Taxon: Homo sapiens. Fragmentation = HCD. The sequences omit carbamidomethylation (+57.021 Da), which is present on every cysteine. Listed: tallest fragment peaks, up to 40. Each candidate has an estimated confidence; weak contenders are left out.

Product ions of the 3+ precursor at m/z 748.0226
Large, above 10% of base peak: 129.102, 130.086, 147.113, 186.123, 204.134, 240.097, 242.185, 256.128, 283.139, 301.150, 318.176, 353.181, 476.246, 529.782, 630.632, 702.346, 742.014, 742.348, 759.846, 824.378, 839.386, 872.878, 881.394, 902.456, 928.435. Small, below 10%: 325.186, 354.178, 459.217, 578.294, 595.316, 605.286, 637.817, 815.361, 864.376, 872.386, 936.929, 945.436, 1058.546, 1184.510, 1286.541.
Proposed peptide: [-17.0265]-QQLKNEDETDRPSLESANGK (99%)
Error: -2.2 ppm
Intensity explained: 92%
Taxon: Homo sapiens
Measured neutral mass: 2241.046 Da
Annotated peaks: 147.113 [y1 +K]; 204.134 [y2 +G]; 318.176 [y3 +N]; 476.246 [y5 +SA]; 605.286 [y6 +E]; 902.456 [y9 +PSL]; 1058.546 [y10 +R]; 529.782 [y10(2+)]; 637.817 [y12(2+) +TD]; 702.346 [y13(2+) +E]; 759.846 [y14(2+) +D]; 824.378 [y15(2+) +E]; 881.394 [y16(2+) +N]; 945.436 [y17(2+) +K]; 630.632 [y17(3+)]; 240.097 [b2 +[-17.0265]-QQ]; 353.181 [b3 +L]; 595.316 [b5 +KN]; 839.386 [b7 +ED]; 1184.510 [b10 +ETD]; 129.102 [y1-H2O]; 130.086 [y1-NH3]; 186.123 [y2-H2O]; 301.150 [y3-NH3]; 459.217 [y5-NH3]; 815.361 [y15-H2O(2+)]; 872.386 [y16-H2O(2+)]; 872.878 [y16-NH3(2+)]; 936.929 [y17-NH3(2+)]; 578.294 [b5-NH3]; 325.186 [a3]; 742.014 [parent-H2O(3+)]; 742.348 [parent-NH3(3+)]; 242.185 [LK internal]